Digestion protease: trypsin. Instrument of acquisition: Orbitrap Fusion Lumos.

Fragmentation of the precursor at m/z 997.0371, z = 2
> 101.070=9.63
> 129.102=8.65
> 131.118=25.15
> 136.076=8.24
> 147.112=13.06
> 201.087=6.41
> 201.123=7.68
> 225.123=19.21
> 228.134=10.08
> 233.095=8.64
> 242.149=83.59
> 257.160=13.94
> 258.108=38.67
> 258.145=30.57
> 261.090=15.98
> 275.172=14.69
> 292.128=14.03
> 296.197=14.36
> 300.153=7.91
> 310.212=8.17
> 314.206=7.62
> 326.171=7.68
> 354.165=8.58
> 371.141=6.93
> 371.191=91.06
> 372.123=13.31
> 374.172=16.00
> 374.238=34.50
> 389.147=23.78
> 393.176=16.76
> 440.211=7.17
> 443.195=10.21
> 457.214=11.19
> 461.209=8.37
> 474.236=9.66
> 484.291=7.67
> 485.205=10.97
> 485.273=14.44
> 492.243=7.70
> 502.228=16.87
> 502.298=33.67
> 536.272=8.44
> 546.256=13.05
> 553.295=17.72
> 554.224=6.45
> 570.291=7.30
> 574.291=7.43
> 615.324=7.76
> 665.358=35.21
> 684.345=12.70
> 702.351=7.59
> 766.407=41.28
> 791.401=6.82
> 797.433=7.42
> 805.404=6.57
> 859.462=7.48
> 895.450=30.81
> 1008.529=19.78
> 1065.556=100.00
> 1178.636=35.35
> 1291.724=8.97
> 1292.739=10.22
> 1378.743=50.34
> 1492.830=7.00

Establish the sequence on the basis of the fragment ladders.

The neutral mass is 1992.060 Da for the 2+ precursor at m/z 997.0371.

y series read C-terminus first; origin at water plus a proton (19.018):
y1 147.112: +128.094 = K
y2 275.172: +128.060 = Q
y3 374.238: +99.066 = V
y4 502.298: +128.060 = Q
y5 665.358: +163.060 = Y
y6 766.407: +101.049 = T
y7 895.450: +129.043 = E
y8 1008.529: +113.079 = L/I
y9 1065.556: +57.027 = G
y10 1178.636: +113.080 = L/I
y11 1291.724: +113.088 = L/I
y12 1378.743: +87.019 = S
Between the last y ion and the whole peptide (MH+): 614.32 = a gap, left open

Take a proton (1.007) as the start and read the b series from the N-terminus:
b2 242.149: +241.142 = a gap, perhaps L/I + Q
b3 371.191: +129.042 = E
b4 502.228: +131.037 = M
b5 615.324: +113.096 = L/I
b6 702.351: +87.027 = S

So far the sequence reads (241.142 Da)EMLSLLGLETYQVQK, with masses in place of the unread parts. L = Leu or Ile.

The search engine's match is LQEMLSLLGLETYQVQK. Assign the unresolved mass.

LQ accounts for the 241.142 gap (calc. 241.143).
Peptide mass: 1992.060 Da (calculated).

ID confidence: 99%
Annotated peaks:
101.070  imm Q
129.102  y1-H2O
136.076  imm Y
147.112  y1
201.123  int. LS
225.123  b2-NH3
228.134  int. QV
233.095  int. EM-CO
242.149  b2
257.160  y2-H2O
258.108  int. QE
258.145  y2-NH3
261.090  int. EM
275.172  y2
292.128  int. YQ
296.197  int. LSL-H2O
300.153  int. GLE
314.206  int. LSL
354.165  b3-NH3
371.141  int. QEM-H2O
371.191  b3
374.172  int. EML
374.238  y3
389.147  int. QEM
393.176  int. TYQ
474.236  a4
485.205  b4-NH3
485.273  y4-NH3
492.243  int. TYQV
502.228  b4
502.298  y4
615.324  b5
665.358  y5
684.345  b6-H2O
702.351  b6
766.407  y6
797.433  b7-H2O
895.450  y7
1008.529  y8
1065.556  y9
1178.636  y10
1291.724  y11
1292.739  y11 13C
1378.743  y12